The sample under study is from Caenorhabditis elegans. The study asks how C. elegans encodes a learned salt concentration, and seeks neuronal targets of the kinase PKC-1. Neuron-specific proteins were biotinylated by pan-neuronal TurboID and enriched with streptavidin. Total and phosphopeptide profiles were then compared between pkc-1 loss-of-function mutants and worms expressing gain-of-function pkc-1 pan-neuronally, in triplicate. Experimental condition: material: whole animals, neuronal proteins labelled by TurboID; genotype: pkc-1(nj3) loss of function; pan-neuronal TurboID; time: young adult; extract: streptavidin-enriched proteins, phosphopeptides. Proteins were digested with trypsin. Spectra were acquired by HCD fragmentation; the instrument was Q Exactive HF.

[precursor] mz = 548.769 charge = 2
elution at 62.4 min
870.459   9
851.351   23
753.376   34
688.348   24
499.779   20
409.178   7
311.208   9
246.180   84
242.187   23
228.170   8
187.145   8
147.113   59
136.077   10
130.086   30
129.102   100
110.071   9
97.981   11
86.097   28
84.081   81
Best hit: KLS(+79.97)PTEDVK
Confidence: 0.99
Theoretical neutral mass: 1095.5213 Da
Explained intensity: 93%
Bonds covered: 4 of 8
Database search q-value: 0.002
Organism: Caenorhabditis elegans
Identified fragments: 84.081 = imm(K-NH3), 86.097 = imm(L/I), 129.102 = y1-H2O, 130.086 = y1-NH3, 147.113 = y1, 228.170 = y2-H2O, 242.187 = b2, 246.180 = y2, 311.208 = b3-H3PO4, 409.178 = b3, 499.779 = p-H3PO4++, 688.348 = y6, 753.376 = b7-H3PO4, 851.351 = b7, 870.459 = y8-H3PO4